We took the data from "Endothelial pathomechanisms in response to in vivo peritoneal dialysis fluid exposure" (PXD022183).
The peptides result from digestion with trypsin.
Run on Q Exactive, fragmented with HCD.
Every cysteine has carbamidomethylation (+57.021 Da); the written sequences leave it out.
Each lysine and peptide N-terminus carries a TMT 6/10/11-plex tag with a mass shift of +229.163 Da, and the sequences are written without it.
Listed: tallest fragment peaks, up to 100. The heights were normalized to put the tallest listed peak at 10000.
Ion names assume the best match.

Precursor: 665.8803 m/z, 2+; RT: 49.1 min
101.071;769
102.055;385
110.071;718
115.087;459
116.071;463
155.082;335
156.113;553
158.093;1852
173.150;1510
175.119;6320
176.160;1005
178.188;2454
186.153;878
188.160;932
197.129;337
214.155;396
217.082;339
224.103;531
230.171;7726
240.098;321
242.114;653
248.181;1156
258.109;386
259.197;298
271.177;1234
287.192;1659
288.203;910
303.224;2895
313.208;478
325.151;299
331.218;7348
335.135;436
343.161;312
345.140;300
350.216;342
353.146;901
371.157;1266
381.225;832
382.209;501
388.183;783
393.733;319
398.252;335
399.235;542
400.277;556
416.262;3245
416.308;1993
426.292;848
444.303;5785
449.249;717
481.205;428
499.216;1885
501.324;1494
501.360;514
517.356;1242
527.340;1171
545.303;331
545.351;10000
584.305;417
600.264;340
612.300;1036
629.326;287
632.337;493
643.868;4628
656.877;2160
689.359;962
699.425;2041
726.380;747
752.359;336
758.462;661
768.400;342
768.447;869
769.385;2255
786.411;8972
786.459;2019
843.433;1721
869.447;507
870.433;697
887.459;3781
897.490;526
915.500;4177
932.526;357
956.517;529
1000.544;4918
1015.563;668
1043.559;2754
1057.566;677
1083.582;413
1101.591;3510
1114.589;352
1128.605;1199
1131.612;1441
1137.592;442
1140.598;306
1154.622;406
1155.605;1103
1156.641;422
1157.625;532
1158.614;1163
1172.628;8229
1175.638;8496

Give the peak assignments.
175.12: y1; 288.20: y2; 416.26: y3; 545.30: y4; 632.34: y5; 689.36: y6; 786.41: y7; 887.46: y8; 1000.54: y9; 331.22: b1; 444.30: b2; 545.35: b3; 699.43: b5; 786.46: b6; 915.50: b7; 1043.56: b8; 1156.64: b9; 158.09: y1-NH3; 271.18: y2-NH3; 398.25: y3-H2O; 399.24: y3-NH3; 768.40: y7-H2O; 769.39: y7-NH3; 869.45: y8-H2O; 870.43: y8-NH3; 426.29: b2-H2O; 527.34: b3-H2O; 768.45: b6-H2O; 897.49: b7-H2O; 303.22: a1; 416.31: a2; 517.36: a3; 758.46: a6; 1015.56: a8; 656.88: p-H2O 2+; 155.08: internal PG; 217.08: internal SE; 224.10: internal PGS-H2O; 240.10: internal EQ-H2O; 242.11: internal PGS; 258.11: internal EQ; 343.16: internal TPGS; 345.14: internal SEQ; 371.16: internal PGSE; 499.22: internal PGSEQ; 612.30: internal PGSEQI; 101.07: immonium Q; 102.06: immonium E; 230.17: cleaved tag

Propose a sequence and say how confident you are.
TITPGSEQIR
Conf.: 0.99

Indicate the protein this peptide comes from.
Aconitate hydratase, mitochondrial (ACO2, Q99798), residues 415 to 424.